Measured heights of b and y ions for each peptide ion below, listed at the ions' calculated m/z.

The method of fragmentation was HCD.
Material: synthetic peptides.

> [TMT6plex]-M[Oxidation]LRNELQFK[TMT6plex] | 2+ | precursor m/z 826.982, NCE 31
376.276 | 98 y1; 377.206 | 6 b1; 523.344 | 78 y2; 565.813 | 11 b7(2+); 638.882 | 40 y8(2+)
646.391 | 16 b3; 651.403 | 34 y3; 760.434 | 100 b4; 764.487 | 83 y4; 889.476 | 40 b5
893.529 | 24 y5; 1002.560 | 8 b6; 1007.572 | 46 y6; 1130.619 | 24 b7; 1163.673 | 9 y7
1276.757 | 11 y8; 1277.687 | 33 b8

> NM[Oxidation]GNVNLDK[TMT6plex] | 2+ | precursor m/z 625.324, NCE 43
262.086 | 35 b2; 319.107 | 8 b3; 376.276 | 100 y1; 433.150 | 8 b4; 491.303 | 50 y2
604.387 | 35 y3; 718.430 | 48 y4; 817.498 | 12 y5; 988.562 | 11 y7

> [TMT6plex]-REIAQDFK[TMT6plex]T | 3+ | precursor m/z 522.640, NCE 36
120.066 | 4 y1; 193.639 | 5 b1(2+); 258.161 | 19 b2(2+); 314.703 | 6 b3(2+); 350.221 | 7 b4(2+)
386.271 | 8 b1; 414.250 | 19 b5(2+); 471.764 | 100 b6(2+); 477.323 | 38 y2; 515.314 | 5 b2
545.298 | 11 b7(2+); 624.392 | 49 y3; 628.398 | 4 b3; 699.435 | 13 b4; 723.927 | 2 b8(2+)
739.419 | 35 y4; 827.494 | 5 b5; 867.477 | 9 y5; 938.514 | 7 y6; 942.521 | 29 b6
1051.599 | 4 y7; 1089.589 | 9 b7; 1180.641 | 2 y8

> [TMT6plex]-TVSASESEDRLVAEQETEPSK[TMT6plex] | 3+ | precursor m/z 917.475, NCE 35
331.218 | 34 b1; 376.276 | 29 y1; 430.286 | 19 b2; 463.308 | 9 y2; 517.318 | 19 b3
560.361 | 100 y3; 588.355 | 12 b4; 646.320 | 8 b10(2+); 675.387 | 10 b5; 689.403 | 13 y4
702.862 | 2 b11(2+); 752.396 | 5 b12(2+); 787.915 | 5 b13(2+); 790.451 | 19 y5; 804.430 | 18 b6
808.446 | 30 y12(2+); 852.436 | 14 b14(2+); 865.960 | 13 y13(2+); 891.462 | 10 b7; 916.465 | 8 b15(2+)
919.493 | 11 y6; 973.997 | 15 y15(2+); 980.987 | 11 b16(2+); 1020.505 | 8 b8; 1031.510 | 9 b17(2+)
1038.518 | 6 y16(2+); 1047.552 | 11 y7; 1082.034 | 13 y17(2+); 1096.032 | 20 b18(2+); 1117.553 | 6 y18(2+)
1135.532 | 21 b9; 1161.069 | 14 y19(2+); 1176.595 | 7 y8; 1210.603 | 15 y20(2+); 1247.632 | 13 y9
1346.700 | 6 y10

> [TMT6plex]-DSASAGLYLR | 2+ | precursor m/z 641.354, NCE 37
175.119 | 87 y1; 288.203 | 20 y2; 345.197 | 22 b1; 432.229 | 11 b2; 451.266 | 4 y3
503.266 | 13 b3; 564.350 | 3 y4; 590.298 | 16 b4; 621.372 | 7 y5; 661.335 | 12 b5
692.409 | 8 y6; 718.357 | 100 b6; 779.441 | 15 y7; 831.441 | 78 b7; 850.478 | 14 y8
937.510 | 70 y9; 994.504 | 43 b8; 1107.588 | 19 b9

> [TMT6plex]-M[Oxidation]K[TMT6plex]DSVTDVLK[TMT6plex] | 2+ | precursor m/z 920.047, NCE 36
376.276 | 94 y1; 489.360 | 44 y2; 588.428 | 100 y3; 626.336 | 12 b7(2+); 703.455 | 25 y4
731.948 | 19 y9(2+); 804.503 | 25 y5; 849.490 | 12 b3; 903.571 | 12 y6; 990.603 | 69 y7
1105.630 | 19 y8; 1251.666 | 25 b7; 1350.734 | 6 b8; 1462.888 | 12 y9

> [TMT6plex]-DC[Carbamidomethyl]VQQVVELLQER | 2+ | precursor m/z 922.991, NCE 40
175.119 | 100 y1; 304.162 | 13 y2; 345.197 | 96 b1; 432.220 | 15 y3; 505.228 | 82 b2
545.304 | 15 y4; 604.296 | 47 b3; 658.388 | 37 y5; 732.355 | 48 b4; 787.431 | 9 y6
860.413 | 60 b5; 886.499 | 13 y7; 959.482 | 27 b6; 985.568 | 9 y8; 1058.550 | 11 b7
1113.626 | 9 y9; 1187.593 | 19 b8; 1241.685 | 11 y10; 1300.677 | 4 b9; 1340.753 | 6 y11
1500.784 | 10 y12

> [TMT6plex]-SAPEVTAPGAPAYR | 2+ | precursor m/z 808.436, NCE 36
175.119 | 27 y1; 317.202 | 64 b1; 338.182 | 3 y2; 388.239 | 86 b2; 485.292 | 2 b3
506.272 | 19 y4; 577.309 | 5 y5; 614.335 | 32 b4; 634.331 | 3 y6; 713.403 | 24 b5
731.383 | 49 y7; 802.421 | 20 y8; 814.451 | 26 b6; 885.488 | 39 b7; 903.468 | 29 y9
1002.537 | 26 y10; 1039.562 | 8 b9; 1110.599 | 16 b10; 1131.579 | 9 y11; 1228.632 | 100 y12
1278.689 | 3 b12; 1299.669 | 22 y13; 1441.752 | 6 b13

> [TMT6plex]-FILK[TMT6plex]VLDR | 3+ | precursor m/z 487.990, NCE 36
175.119 | 96 y1; 377.239 | 12 b1; 480.836 | 48 b4(2+); 486.824 | 8 y6(2+); 490.323 | 12 b2
502.298 | 4 y4; 530.370 | 36 b5(2+); 543.366 | 16 y7(2+); 586.912 | 16 b6(2+); 603.407 | 8 b3
644.426 | 100 b7(2+)

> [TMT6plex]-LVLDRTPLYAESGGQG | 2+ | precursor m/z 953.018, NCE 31
204.098 | 20 y2; 261.119 | 10 y3; 318.141 | 7 y4; 343.254 | 61 b1; 405.173 | 22 y5
442.323 | 42 b2; 534.215 | 11 y6; 555.407 | 14 b3; 569.363 | 14 b8(2+); 605.253 | 14 y7
650.895 | 25 b9(2+); 670.434 | 69 b4; 686.414 | 28 b10(2+); 750.935 | 77 b11(2+); 768.316 | 9 y8
794.451 | 39 b12(2+); 822.962 | 32 b13(2+); 826.535 | 14 b5; 851.472 | 53 b14(2+); 915.502 | 100 b15(2+)
927.582 | 19 b6; 978.453 | 13 y10; 1079.500 | 3 y11; 1137.719 | 15 b8; 1235.601 | 41 y12
1300.783 | 15 b9; 1350.628 | 10 y13; 1371.820 | 11 b10; 1463.713 | 16 y14; 1500.862 | 15 b11
1562.781 | 18 y15; 1587.894 | 3 b12; 1644.916 | 4 b13; 1701.937 | 6 b14

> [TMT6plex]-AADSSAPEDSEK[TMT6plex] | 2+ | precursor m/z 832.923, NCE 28
301.207 | 14 b1; 372.244 | 10 b2; 376.276 | 27 y1; 487.271 | 100 b3; 505.318 | 5 y2
574.303 | 10 b4; 592.350 | 73 y3; 661.335 | 20 b5; 707.377 | 10 y4; 732.373 | 47 b6
933.473 | 51 y6; 958.468 | 7 b8; 1004.510 | 11 y7; 1073.495 | 47 b9; 1091.542 | 8 y8
1178.574 | 57 y9; 1289.569 | 10 b11; 1293.601 | 9 y10; 1364.638 | 11 y11

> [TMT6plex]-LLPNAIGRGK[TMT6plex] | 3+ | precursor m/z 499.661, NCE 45
295.203 | 1 y3(2+); 323.714 | 3 y4(2+); 343.254 | 87 b1; 376.276 | 10 y1; 380.256 | 2 y5(2+)
415.774 | 3 y6(2+); 433.297 | 37 y2; 456.338 | 100 b2; 472.796 | 2 y7(2+); 521.322 | 31 y8(2+)
532.843 | 1 b8(2+); 553.391 | 1 b3; 577.864 | 11 y9(2+); 646.420 | 4 y4; 667.434 | 33 b4
738.471 | 14 b5; 759.504 | 2 y5; 830.541 | 2 y6; 908.577 | 1 b7; 944.584 | 4 y7
1041.637 | 18 y8; 1154.721 | 2 y9

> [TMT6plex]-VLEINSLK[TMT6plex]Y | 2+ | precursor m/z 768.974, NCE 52
329.239 | 100 b1; 442.323 | 52 b2; 539.339 | 11 y2; 571.365 | 70 b3; 652.423 | 3 y3
684.449 | 10 b4; 739.455 | 2 y4; 798.492 | 10 b5; 853.498 | 1 y5; 885.524 | 2 b6